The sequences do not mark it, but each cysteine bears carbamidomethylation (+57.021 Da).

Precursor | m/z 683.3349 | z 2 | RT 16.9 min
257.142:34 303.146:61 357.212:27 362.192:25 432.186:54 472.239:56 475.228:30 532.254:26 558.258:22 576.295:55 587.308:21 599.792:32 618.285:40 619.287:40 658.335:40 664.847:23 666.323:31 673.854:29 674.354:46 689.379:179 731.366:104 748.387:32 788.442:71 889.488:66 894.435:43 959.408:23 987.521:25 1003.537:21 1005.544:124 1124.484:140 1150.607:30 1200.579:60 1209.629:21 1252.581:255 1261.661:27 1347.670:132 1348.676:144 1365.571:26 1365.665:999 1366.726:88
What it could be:
1. LKDDYLSVEHF (secure)
Formula: C63H92N14O20; Calculated monoisotopic mass: 1364.6612 Da; Cleavages seen: 9 of 10; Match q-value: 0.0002; Protein match: Chaperone protein ClpB (clpB, B2UQD4); Location: 100-110
Assigned peaks: 303.146 y2 +HF, 432.186 y3 +E, 618.285 y5 +SV, 731.366 y6 +L, 894.435 y7 +Y, 1124.484 y9 +DD, 1252.581 y10 +K, 357.212 b3 +LKD, 472.239 b4 +D, 748.387 b6 +YL, 1200.579 b10, 1365.665 precursor

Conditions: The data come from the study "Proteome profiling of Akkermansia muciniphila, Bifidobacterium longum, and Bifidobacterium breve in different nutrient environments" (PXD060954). The sample material stems from Akkermansia muciniphila ATCC BAA-835. Cell pellets lysed in 8 M urea, reduced, FASP alkylation and trypsin digestion, C18 ZipTip desalting; nanoElute C18 (25 cm Aurora) separation on a timsTOF Pro in positive DDA-PASEF mode; spectral counting (NSAF) quantification. Sample conditions: strain: ATCC BAA-835; treatment: monoculture; medium: BHI base medium; material: cell pellet; time: 24 h. Enzyme: trypsin. Tandem mass spectra were obtained on timsTOF Pro.